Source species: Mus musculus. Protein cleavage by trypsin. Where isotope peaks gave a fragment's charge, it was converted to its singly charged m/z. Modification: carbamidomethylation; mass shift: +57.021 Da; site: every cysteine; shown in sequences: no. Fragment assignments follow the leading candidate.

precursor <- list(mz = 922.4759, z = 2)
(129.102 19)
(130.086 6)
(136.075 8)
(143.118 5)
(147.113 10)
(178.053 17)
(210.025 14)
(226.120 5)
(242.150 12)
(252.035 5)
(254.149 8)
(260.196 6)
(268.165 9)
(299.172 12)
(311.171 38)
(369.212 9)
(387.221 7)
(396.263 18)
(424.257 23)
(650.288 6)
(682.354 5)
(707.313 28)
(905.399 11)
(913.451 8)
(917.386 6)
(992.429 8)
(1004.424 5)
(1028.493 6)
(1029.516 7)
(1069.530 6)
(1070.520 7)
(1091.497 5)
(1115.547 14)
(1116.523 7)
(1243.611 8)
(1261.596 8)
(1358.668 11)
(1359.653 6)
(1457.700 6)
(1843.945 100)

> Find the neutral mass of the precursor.
The expression (m/z − 1.00728) × 2 evaluates to 1842.937 Da.

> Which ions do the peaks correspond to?
1843.945,precursor
129.102,y1-H2O
1115.547,y10
1358.668,y12
147.113,y1
369.212,b4-H2O
268.165,b3-H2O
1243.611,y11
136.075,immonium Y
387.221,b4
260.196,y2
1028.493,y9
130.086,y1-NH3
682.354,y5

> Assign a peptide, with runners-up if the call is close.
ATLTVDKSSSTAYMQLK
Probability correct: 0.99
Not ruled out: none

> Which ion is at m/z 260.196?
You are looking at y2 at m/z 260.196, which corresponds to the last 2 residues (LK), charge 1+.

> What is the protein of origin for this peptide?
Pterin-mimicking anti-idiotope heavy chain variable region (Q920E8), residues 68 to 84 (other genes whose proteins hold it: 4).

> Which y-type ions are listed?
y1, y2, y5, y9, y10, y11 and y12.